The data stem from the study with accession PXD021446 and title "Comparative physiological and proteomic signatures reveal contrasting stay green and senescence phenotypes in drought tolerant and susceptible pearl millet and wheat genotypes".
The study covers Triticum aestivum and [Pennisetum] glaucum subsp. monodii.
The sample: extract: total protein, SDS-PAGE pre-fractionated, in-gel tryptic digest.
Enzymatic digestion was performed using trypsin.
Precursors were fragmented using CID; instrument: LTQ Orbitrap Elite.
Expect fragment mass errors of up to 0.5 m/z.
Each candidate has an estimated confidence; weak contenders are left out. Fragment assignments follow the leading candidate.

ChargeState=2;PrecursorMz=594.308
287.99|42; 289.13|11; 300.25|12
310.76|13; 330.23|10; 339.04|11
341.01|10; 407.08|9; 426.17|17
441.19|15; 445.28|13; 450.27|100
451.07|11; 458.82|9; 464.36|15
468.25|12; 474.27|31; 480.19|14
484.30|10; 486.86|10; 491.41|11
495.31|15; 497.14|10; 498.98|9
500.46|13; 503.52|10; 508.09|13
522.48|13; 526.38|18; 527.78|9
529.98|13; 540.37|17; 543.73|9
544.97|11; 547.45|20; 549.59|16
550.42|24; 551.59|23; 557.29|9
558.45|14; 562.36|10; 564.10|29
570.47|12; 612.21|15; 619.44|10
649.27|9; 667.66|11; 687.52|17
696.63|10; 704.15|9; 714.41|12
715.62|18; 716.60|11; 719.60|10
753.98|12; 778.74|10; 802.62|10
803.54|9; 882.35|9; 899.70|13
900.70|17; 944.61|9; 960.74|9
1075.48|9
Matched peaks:
mz,ion
287.99,y2
474.27,y4
715.62,y6
802.62,y7
899.70,y8
450.27,y8^2+
714.41,b6
445.28,a4
716.60,y6 M+1
Rank 1: [Acetyl]-MDPSKLGELR - 0.99
Chemical formula: C50H86N14O17S; Theoretical neutral mass: 1186.6016 Da; Matched intensity: 26%; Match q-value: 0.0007; Observed mass: 1186.601 Da; Order not fixed by the main ion series: M1-D2, K5-L6, G7-E8, L9-R10